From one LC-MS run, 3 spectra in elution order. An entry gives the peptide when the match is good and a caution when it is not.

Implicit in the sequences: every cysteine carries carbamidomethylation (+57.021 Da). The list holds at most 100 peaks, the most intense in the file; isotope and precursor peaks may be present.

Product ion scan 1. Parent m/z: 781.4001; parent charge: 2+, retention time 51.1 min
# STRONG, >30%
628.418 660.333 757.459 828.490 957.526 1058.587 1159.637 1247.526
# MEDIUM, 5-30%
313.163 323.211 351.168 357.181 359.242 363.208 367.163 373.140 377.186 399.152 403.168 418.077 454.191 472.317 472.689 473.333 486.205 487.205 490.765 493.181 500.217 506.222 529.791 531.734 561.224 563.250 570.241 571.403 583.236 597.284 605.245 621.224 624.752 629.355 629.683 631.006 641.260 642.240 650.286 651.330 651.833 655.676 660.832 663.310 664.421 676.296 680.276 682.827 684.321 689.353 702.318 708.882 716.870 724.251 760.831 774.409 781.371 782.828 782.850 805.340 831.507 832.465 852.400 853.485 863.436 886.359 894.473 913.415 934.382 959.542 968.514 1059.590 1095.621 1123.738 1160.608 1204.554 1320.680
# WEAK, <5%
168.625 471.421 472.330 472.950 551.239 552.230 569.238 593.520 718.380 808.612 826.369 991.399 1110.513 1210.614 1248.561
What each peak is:
y3	359.242
b3	403.168
y4	472.330
b4-18	486.205
y10^2	529.791
y5	571.403
y6	628.418
y12-18^2	651.330
y12-17^2	651.833
y12^2	660.333
y12^2 M+1	660.832
y13^2	716.870
y7	757.459
b7	805.340
y8	828.490
b8	934.382
y9	957.526
b9	991.399
y10	1058.587
y10 M+1	1059.590
y11	1159.637
Candidates: {"EICTTEAEGVLALR": "99%"}
Observed mass: 1560.786 Da
Specificity: one end was not made by the enzyme

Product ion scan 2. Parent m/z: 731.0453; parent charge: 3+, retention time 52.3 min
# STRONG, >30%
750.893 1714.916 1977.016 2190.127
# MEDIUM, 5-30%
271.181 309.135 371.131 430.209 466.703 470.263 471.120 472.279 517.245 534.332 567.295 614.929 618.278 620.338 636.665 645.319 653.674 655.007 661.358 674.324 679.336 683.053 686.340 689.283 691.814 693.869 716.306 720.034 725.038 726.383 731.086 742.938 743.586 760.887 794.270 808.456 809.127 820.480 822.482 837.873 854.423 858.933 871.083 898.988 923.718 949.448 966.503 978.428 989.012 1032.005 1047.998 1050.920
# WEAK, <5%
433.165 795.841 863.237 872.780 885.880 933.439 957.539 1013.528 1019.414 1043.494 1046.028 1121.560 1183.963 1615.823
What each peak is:
y2-17	271.181
int FGPQ	430.209
y12^2	620.338
y13^2	693.869
precursor-17^3	725.038
y14^2	750.893
y8	820.480
b8-18	933.439
y9	957.539
y18^2	989.012
y19^2	1046.028
y16	1714.916
y18	1977.016
precursor	2190.127
Candidates: {"VNN(deam)FTLNFGPQHPAAHGVLR with an M+1 precursor": "55%", "VN(deam)NFTLNFGPQHPAAHGVLR with an M+1 precursor": "5%", "anything else": "40%"}
Observed mass: 2190.114 Da (M+1 peak)

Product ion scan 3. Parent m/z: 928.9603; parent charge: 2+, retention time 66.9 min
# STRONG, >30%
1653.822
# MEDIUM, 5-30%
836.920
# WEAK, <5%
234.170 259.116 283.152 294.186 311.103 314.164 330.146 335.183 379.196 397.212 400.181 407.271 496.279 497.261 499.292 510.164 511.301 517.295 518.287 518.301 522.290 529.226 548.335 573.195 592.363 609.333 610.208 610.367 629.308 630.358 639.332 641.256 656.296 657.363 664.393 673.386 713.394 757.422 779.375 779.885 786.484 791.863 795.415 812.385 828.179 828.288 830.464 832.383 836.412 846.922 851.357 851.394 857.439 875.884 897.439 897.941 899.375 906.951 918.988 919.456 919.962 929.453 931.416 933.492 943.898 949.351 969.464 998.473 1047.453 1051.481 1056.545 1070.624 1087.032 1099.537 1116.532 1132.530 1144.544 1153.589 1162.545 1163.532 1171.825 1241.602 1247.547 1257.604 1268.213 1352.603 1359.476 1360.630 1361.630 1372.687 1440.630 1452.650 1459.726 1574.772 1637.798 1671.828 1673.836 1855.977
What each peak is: none made
Candidates: no reliable match
Observed mass: 1855.906 Da

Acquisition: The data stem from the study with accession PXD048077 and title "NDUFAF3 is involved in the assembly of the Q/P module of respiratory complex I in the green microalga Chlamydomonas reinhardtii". Source organism: Chlamydomonas reinhardtii. Sample details: material: purified mitochondria; extract: immunoprecipitation eluate. The digesting enzyme was trypsin. The mass spectrometer used for acquisition was Q Exactive.